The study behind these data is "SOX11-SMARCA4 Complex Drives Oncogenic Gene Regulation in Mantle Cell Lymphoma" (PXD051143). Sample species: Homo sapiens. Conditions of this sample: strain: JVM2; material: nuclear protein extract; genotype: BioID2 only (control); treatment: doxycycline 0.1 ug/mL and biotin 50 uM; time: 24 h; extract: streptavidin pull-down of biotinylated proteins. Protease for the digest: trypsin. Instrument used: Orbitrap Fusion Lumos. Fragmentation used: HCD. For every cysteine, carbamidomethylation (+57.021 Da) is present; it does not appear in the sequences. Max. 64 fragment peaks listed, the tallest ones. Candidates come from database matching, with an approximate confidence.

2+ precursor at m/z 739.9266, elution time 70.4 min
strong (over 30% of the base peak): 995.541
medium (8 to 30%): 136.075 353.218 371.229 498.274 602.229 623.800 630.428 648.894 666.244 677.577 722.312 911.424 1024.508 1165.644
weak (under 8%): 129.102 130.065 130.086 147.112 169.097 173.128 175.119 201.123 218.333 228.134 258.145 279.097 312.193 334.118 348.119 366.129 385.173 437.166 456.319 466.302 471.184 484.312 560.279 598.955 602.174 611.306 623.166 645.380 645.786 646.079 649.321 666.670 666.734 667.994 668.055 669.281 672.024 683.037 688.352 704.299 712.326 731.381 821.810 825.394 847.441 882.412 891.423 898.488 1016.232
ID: SILGLPPLPEDSIK
Assignment confidence: near certain
Mods: none
Chemical formula: C68H115N15O21
Share of listed intensity explained: 39%
Protein's organism: Homo sapiens
Observed mass: 1477.839 Da
Ion assignments:
ion	m/z
y1-H2O	129.102
y1-NH3	130.086
y1	147.112
a2	173.128
b2	201.123
b4-H2O	353.218
b4	371.229
a5	456.319
b5-H2O	466.302
b5	484.312
y9^2+	498.274
PPLPED internal	649.321
y6	688.352
y8	898.488
y9	995.541
y11	1165.644